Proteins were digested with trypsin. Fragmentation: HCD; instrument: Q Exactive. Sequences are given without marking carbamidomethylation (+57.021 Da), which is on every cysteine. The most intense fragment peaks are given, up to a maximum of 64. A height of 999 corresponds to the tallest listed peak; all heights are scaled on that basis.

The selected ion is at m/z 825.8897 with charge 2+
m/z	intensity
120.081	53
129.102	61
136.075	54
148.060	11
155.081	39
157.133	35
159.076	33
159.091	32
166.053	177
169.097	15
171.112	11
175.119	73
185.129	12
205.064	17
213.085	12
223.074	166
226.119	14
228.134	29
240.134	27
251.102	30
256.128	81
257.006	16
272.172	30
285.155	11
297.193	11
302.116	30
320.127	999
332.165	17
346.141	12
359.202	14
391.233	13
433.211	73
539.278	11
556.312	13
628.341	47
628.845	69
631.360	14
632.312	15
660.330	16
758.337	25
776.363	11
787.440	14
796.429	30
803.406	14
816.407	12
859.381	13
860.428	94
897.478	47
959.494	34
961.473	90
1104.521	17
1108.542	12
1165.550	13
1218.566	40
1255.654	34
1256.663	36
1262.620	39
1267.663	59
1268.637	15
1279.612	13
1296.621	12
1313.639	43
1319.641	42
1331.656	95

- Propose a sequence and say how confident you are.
    EKM[Oxidation]EELTGGLNLPGM[Oxidation] (very high)

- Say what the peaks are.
  155.081	int(PG)
159.076	y2-CH4SO
166.053	y1
171.112	int(GL)
205.064	y2-H2O
223.074	y2
228.134	int(LN)
240.134	b2-H2O
256.128	y3-CH4SO
285.155	int(GLN)
302.116	y3-H2O
320.127	y3
433.211	y4
660.330	y6
758.337	b6-H2O
859.381	b7-H2O
1104.521	b10
1218.566	b11
1313.639	b12-H2O
1331.656	b12

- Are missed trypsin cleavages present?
  The peptide has 1, after K2.

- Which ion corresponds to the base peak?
  m/z 320.127 is y3: the last 3 residues (PGM), charge 1+.

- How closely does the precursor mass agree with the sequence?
  Since the calculated m/z is 825.8893, the error works out to +0.5 ppm.